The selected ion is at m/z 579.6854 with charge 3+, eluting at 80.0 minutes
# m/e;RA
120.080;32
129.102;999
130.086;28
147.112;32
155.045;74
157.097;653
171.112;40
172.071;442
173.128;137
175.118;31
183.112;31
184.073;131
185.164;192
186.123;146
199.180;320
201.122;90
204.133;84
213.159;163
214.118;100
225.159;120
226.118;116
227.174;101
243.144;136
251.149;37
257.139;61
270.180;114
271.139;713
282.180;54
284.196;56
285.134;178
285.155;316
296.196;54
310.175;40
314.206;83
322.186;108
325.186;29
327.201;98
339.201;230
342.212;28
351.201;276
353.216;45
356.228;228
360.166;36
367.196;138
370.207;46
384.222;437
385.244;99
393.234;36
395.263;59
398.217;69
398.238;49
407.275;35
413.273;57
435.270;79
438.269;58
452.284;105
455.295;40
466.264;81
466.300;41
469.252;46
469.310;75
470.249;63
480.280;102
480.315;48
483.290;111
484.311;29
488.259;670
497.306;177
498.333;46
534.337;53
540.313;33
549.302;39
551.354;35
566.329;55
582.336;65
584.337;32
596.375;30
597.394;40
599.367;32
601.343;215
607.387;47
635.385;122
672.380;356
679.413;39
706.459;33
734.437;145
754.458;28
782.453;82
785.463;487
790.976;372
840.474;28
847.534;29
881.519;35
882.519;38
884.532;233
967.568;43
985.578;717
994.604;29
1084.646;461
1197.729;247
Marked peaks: 147.112 [y_1 +K]; 204.133 [y_2 +G]; 351.201 [y_3 +F]; 488.259 [y_4 +H]; 601.343 [y_5 +I]; 672.380 [y_6 +A]; 785.463 [y_7 +L]; 393.234 [y_7 2+]; 884.532 [y_8 +V]; 985.578 [y_9 +T]; 1084.646 [y_10 +V]; 1197.729 [y_11 +L]; 599.367 [y_11 2+]; 734.437 [y_14 2+ +GNV]; 790.976 [y_15 2+ +L]; 157.097 [b_1 +(carb)-L]; 270.180 [b_2 +L]; 327.201 [b_3 +G]; 540.313 [b_5 +NV]; 130.086 [y_1-NH3]; 186.123 [y_2-H2O]; 470.249 [y_4-H2O]; 967.568 [y_9-H2O]; 635.385 [b_6-H2O]; 129.102 [a_1]; 171.112 [internal LG]; 172.071 [internal GN]; 173.128 [internal VT-CO]; 183.112 [internal VT-H2O]; 185.164 [internal VL-CO]; 201.122 [internal VT]; 213.159 [internal VL]; 214.118 [internal NV]; 251.149 [internal IH]; 257.139 [internal HF-CO]; 271.139 [internal GNV]; 284.196 [internal VLA]; 285.134 [internal HF]; 285.155 [internal LGN]; 296.196 [internal LVT-H2O]; 314.206 [internal LVT]; 322.186 [internal AIH]; 384.222 [internal LGNV]; 385.244 [internal TVLA]; 398.217 [internal IHF]; 413.273 [internal VLVT]; 435.270 [internal LAIH]; 469.252 [internal AIHF]; 120.080 [immonium F]
Peptide call: (carb)-LLGNVLVTVLAIHFGK 99%
Modifications: carbamylation on the N-terminus
Theoretical neutral mass: 1736.0349 Da
Precursor neutral mass: 1736.034 Da
Order not shown by the fragments: N4-V5

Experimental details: The sample was sourced from Homo sapiens. Sample details: clinical group: histologically normal; time: fetal; material: testis; extract: basic reversed-phase peptide fractionation; method: basic reversed-phase fractionation, LTQ Orbitrap Elite; fraction: 07. Digestion enzyme: trypsin. The fragments were produced by HCD.